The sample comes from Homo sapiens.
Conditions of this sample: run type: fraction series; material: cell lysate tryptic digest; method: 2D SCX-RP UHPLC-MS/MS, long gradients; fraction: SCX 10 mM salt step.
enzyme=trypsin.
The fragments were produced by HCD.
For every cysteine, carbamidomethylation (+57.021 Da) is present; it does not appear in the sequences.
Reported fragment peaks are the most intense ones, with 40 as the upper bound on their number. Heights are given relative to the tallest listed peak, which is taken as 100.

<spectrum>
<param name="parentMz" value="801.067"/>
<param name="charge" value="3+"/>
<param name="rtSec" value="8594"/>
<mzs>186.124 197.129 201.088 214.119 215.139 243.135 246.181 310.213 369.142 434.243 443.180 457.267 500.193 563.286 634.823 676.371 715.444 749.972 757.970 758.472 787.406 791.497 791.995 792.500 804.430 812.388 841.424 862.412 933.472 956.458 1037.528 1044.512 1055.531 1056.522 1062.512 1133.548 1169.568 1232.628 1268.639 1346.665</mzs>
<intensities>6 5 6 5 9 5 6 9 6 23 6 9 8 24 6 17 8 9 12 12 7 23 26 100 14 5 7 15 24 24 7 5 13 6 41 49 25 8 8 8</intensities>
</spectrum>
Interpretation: ITLEGPTEDVNVAQ(deam)EQIEGMVK
Assignment confidence: 99%
Runners-up: none
Modifications: deamidation on Q14
Monoisotopic mass: 2400.1730 Da
Intensity explained: 60%
Bonds covered: 14 of 21
Source protein: Vigilin (HDLBP, Q00341)
Location: 408-429
Species: Homo sapiens
Order taken from the database: I1-T2, L3-E4, G5-E8, G19-M20, V21-K22
Fragment matches: 186.12 [internal-VN-CO]; 197.13 [b2-H2O]; 201.09 [internal-AQ(deam)]; 214.12 [internal-VN]; 215.14 [b2]; 243.14 [internal-LE]; 246.18 [y2]; 310.21 [b3-H2O]; 434.24 [y4]; 443.18 [internal-PTED]; 457.27 [b4]; 563.29 [y5]; 676.37 [y6]; 787.41 [y7-NH3]; 804.43 [y7]; 841.42 [b8]; 933.47 [y8]; 956.46 [b9]; 1044.51 [y9-H2O]; 1055.53 [b10]; 1062.51 [y9]; 1133.55 [y10]; 1169.57 [b11]; 1232.63 [y11]; 1268.64 [b12]; 1346.67 [y12]